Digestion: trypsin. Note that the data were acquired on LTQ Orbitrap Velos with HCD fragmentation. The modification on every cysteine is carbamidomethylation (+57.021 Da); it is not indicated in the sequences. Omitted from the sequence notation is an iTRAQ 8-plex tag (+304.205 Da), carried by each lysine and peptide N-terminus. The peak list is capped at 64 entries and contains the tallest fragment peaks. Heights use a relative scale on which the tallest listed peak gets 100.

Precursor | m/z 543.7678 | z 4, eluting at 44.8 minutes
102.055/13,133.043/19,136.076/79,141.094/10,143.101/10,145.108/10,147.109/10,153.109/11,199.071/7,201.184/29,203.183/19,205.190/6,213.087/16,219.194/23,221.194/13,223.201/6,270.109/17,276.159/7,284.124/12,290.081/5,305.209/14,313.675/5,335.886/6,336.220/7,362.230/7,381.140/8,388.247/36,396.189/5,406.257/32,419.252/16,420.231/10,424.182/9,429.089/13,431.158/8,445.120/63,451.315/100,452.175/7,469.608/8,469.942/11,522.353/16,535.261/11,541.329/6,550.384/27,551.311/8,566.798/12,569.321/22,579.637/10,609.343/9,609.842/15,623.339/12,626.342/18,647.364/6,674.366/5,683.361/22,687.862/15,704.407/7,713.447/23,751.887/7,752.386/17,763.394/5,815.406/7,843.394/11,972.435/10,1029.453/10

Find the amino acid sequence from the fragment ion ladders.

The precursor's neutral mass is 2171.042 Da, given m/z 543.7678 and charge 4+.

The y ladder begins at 19.018 (water plus a proton) and is read from the C-terminus:
y1 451.315: +432.297 = K(+304.21)
y2 550.384: +99.069 = V
y3 713.447: +163.063 = Y
Gap from the last y ion to MH+: 1458.60 = an unassigned stretch

The b ladder begins at 1.007 (a proton) and is read from the N-terminus:
b1 406.257: +405.250 = T with the terminal +304.21
b2 569.321: +163.064 = Y
b3 626.342: +57.021 = G
b4 683.361: +57.019 = G
b5 843.394: +160.033 = C(+57.02)
b6 972.435: +129.041 = E
b7 1029.453: +57.018 = G

Across the two ladders, b 1029.453 to the complement of y 713.447: 430.16 = an unassigned stretch

Partial sequence: TYGGCEG{430.16}YVK.

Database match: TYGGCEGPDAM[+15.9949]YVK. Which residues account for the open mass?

430.16 = PDAM[+15.9949] (calculated 430.152)
Calculated mass 2171.049 Da; observed 2171.042 Da.

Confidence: 99%
Fragment annotation: 451.32 y1; 550.38 y2; 713.45 y3; 406.26 b1; 569.32 b2; 626.34 b3; 683.36 b4; 843.39 b5; 972.44 b6; 1029.45 b7; 551.31 b2-H2O; 541.33 a2; 815.41 a5; 270.11 internal GPD; 284.12 internal EGP; 431.16 internal PDAM[+15.9949]; 102.06 E immonium; 133.04 C(cam) immonium; 136.08 Y immonium; 305.21 cleaved tag